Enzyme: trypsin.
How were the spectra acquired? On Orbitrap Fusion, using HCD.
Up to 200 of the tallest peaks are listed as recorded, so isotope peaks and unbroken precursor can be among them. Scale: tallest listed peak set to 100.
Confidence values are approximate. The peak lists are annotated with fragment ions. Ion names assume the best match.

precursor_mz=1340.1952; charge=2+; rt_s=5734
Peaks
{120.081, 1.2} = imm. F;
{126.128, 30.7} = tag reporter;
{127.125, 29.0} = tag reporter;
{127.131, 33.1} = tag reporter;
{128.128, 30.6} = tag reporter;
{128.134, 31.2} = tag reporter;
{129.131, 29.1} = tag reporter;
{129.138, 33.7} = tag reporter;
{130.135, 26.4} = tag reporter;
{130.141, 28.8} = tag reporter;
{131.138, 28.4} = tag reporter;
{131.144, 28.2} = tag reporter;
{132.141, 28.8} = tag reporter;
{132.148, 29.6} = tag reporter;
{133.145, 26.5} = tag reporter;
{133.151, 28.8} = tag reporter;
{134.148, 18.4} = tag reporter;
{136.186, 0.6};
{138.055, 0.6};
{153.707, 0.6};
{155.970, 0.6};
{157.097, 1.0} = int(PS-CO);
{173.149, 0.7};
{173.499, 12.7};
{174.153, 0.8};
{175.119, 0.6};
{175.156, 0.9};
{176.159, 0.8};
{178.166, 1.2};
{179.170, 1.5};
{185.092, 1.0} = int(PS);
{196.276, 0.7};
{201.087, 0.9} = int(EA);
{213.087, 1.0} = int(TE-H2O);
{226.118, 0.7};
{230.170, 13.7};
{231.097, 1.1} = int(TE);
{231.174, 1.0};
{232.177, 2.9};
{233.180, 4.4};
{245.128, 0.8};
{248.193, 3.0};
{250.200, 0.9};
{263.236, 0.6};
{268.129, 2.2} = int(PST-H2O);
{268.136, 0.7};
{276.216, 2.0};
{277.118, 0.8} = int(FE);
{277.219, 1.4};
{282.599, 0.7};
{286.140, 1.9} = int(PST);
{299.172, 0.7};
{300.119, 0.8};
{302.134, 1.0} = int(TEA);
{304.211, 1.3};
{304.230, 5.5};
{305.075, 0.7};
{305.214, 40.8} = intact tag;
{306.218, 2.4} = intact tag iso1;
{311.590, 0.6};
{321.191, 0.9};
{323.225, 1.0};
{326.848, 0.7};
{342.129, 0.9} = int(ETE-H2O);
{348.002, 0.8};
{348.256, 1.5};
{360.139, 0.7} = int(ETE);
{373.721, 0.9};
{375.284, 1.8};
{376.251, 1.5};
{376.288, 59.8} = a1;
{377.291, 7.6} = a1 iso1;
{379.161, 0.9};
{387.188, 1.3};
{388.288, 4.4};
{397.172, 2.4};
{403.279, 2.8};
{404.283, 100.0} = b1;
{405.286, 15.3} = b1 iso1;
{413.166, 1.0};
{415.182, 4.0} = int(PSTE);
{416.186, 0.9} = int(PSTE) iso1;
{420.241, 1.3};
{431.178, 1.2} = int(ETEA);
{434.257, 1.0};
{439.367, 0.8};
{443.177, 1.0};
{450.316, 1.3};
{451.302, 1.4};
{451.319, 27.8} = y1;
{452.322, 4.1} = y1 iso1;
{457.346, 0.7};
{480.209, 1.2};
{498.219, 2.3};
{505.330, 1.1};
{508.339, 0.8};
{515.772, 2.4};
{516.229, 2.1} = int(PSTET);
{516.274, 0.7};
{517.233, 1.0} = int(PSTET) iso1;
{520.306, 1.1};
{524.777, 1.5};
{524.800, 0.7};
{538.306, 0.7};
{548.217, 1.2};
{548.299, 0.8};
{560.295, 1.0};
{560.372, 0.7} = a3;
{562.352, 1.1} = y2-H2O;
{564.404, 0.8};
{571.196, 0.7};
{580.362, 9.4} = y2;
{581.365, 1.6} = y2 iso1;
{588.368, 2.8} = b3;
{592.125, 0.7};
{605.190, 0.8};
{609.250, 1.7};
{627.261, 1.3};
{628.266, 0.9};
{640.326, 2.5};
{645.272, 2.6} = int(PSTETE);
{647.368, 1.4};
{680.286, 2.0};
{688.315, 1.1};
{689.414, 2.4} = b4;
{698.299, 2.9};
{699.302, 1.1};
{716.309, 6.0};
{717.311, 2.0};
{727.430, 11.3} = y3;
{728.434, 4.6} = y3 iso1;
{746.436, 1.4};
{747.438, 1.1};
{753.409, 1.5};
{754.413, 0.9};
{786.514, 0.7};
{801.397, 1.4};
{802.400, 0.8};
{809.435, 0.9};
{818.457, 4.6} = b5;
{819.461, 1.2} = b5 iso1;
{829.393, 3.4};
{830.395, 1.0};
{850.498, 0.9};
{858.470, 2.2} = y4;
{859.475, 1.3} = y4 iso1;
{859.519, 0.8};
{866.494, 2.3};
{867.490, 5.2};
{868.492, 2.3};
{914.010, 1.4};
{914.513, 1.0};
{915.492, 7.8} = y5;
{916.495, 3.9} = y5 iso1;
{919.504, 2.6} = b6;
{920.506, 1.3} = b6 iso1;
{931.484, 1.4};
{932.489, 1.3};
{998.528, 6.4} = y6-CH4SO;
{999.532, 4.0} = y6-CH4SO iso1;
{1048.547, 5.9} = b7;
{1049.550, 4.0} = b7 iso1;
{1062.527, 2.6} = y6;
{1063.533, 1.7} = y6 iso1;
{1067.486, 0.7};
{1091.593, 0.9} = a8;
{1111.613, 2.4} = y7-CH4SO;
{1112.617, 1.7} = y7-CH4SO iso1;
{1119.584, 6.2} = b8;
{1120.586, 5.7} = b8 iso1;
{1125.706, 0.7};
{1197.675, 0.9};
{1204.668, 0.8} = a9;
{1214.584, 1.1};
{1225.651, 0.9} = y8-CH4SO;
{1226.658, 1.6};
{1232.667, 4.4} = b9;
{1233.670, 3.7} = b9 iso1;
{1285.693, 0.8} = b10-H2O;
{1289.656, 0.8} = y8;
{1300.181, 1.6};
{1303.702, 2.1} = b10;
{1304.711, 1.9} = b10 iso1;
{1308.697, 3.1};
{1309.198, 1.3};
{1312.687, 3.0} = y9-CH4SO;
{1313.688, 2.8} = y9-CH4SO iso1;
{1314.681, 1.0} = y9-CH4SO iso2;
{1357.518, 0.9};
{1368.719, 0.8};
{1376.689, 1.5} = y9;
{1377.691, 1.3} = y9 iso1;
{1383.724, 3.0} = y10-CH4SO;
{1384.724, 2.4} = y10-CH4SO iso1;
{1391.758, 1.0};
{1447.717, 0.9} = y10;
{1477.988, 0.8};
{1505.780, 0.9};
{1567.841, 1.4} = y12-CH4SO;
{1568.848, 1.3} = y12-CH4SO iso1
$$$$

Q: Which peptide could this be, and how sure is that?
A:
* [+304.2071]-VPSTETEALASNLM[+15.9949]GMFEK[+304.2071], secure, 98%

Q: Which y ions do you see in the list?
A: y1, y2, y3, y4, y5, y6, y8, y9 and y10.